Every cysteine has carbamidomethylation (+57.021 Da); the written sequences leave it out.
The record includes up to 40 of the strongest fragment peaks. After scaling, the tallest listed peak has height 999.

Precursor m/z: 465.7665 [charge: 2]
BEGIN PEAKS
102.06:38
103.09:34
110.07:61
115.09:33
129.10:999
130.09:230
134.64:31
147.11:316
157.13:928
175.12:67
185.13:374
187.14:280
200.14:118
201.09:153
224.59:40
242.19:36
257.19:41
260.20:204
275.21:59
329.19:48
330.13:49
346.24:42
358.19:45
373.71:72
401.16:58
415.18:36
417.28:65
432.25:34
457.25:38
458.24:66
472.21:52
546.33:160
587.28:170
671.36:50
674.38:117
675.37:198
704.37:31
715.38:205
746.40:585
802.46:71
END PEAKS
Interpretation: ALAEEAAKK [almost certain]
Theoretical neutral mass: 929.5182 Da | Precursor error: +0.3 ppm | Protein match: Laminin subunit gamma-1 (LAMC1, P11047) | Location: 1347-1355 | Taxon: Homo sapiens | Neutral mass: 929.518 Da
Ion assignments: 102.06 -> imm. E; 129.10 -> y1-H2O; 130.09 -> y1-NH3; 147.11 -> y1; 157.13 -> a2; 185.13 -> b2; 200.14 -> int AK; 201.09 -> int AE; 275.21 -> y2; 330.13 -> int AEE; 346.24 -> y3; 373.71 -> y7++; 401.16 -> int AEEA; 417.28 -> y4; 457.25 -> precursor-NH3++; 546.33 -> y5; 675.37 -> y6; 746.40 -> y7

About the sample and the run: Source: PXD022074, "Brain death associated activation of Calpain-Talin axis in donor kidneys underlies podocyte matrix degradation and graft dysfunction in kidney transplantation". Sample: Homo sapiens. Conditions of this sample: run type: fraction series; material: kidney cortex biopsy, pooled; fraction: gel slice 05. Enzyme used for proteolysis: trypsin. Spectra were acquired on Q Exactive HF.